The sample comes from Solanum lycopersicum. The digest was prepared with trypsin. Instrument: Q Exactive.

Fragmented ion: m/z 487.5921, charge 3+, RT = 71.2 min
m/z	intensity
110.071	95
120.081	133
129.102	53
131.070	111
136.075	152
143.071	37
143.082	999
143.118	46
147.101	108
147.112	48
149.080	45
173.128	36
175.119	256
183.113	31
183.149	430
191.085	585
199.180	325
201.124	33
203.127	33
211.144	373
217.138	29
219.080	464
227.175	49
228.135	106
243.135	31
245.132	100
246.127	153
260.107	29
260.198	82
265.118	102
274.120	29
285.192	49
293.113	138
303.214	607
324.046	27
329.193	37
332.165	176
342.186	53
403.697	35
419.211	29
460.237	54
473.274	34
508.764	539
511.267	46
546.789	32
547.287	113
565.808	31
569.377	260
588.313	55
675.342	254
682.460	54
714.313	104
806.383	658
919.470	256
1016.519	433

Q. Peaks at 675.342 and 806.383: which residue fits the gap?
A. The match is methionine (M): gap 131.041, residue mass 131.040.

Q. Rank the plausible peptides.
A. {"SMLIPLMQEDKR": "99%"}

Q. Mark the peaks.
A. 175.119 = y1, 303.214 = y2, 547.287 = y4, 675.342 = y5, 806.383 = y6, 403.697 = y6^2, 919.470 = y7, 460.237 = y7^2, 1016.519 = y8, 508.764 = y8^2, 219.080 = b2, 332.165 = b3, 191.085 = a2, 183.149 = IP-CO internal, 199.180 = LI-CO internal, 211.144 = IP internal, 217.138 = ML-CO internal, 227.175 = LI internal, 245.132 = ML internal, 260.107 = MQ internal, 342.186 = PLM internal, 714.313 = PLMQED internal